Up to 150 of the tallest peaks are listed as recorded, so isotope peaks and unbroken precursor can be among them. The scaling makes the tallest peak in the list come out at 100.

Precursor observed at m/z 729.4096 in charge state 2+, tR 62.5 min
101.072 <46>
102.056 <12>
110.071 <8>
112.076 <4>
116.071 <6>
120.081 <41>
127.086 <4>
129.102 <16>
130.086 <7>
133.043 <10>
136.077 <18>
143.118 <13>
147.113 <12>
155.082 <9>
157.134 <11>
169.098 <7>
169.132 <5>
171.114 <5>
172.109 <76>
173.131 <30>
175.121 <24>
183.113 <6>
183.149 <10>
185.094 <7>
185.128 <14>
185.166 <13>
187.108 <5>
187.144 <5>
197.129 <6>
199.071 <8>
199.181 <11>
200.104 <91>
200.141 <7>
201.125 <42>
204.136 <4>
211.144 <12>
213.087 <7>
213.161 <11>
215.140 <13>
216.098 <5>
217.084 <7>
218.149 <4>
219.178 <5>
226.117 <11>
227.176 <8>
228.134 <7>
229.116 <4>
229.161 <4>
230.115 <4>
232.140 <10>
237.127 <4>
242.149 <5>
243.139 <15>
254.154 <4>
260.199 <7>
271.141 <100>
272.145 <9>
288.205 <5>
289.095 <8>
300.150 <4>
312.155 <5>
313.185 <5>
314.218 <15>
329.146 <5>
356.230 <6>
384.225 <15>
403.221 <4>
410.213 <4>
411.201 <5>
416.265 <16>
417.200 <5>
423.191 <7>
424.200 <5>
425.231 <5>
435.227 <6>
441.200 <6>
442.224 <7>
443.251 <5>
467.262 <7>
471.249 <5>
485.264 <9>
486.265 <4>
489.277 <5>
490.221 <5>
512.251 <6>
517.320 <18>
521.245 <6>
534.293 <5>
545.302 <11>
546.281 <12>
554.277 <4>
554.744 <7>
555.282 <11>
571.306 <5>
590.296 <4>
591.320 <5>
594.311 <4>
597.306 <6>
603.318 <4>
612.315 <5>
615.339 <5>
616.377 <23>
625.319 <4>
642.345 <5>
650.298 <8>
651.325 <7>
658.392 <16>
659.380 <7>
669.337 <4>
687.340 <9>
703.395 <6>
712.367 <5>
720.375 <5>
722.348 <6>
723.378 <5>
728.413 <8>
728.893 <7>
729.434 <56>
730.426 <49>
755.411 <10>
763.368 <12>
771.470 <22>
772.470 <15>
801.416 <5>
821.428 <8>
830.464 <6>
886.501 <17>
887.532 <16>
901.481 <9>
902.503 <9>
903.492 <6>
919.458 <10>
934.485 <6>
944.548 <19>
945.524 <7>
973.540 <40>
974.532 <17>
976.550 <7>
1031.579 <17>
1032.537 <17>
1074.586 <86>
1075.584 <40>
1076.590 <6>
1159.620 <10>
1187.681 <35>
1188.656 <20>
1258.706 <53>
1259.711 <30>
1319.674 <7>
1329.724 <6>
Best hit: [Carbamidomethyl]-AAAITSDILEALGR
Posterior probability: 85%
Monoisotopic mass: 1456.7886 Da; Precursor error: +11.0 ppm; Explained intensity: 47%; Bonds covered: 12 of 13; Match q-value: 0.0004; Source protein: Periostin (POSTN, Q15063); Species: Homo sapiens; Neutral mass: 1456.805 Da; Order not fixed by the main ion series: A11-L12
Peak labels:
101.07,a1
102.06,imm E
143.12,int. LG-28
157.13,int. AI-28
171.11,int. LG
172.11,a2
175.12,y1
185.13,int. AI
187.14,int. IT-28
197.13,int. IT-18
199.18,int. IL-28
200.10,b2
215.14,int. IT
227.18,int. IL
232.14,y2
242.15,int. ALG
271.14,b3
272.15,b3 M+1
356.23,a4
384.23,b4
416.27,y4
417.20,int. ITSD
467.26,b5-18
471.25,int. DILE
485.26,b5
486.27,b5 M+1
545.30,y5
658.39,y6
687.34,b7
771.47,y7
772.47,y7 M+1
886.50,y8
973.54,y9
1074.59,y10
1075.58,y10 M+1
1076.59,y10 M+2
1187.68,y11
1258.71,y12
1259.71,y12 M+1
1329.72,y13

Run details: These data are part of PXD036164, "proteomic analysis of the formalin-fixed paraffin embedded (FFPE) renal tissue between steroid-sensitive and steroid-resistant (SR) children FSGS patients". Species sampled: Homo sapiens. Sample details: material: kidney biopsy, formalin-fixed paraffin-embedded; clinical group: focal segmental glomerulosclerosis (children). The digesting enzyme was trypsin. These are HCD spectra acquired on Q Exactive HF.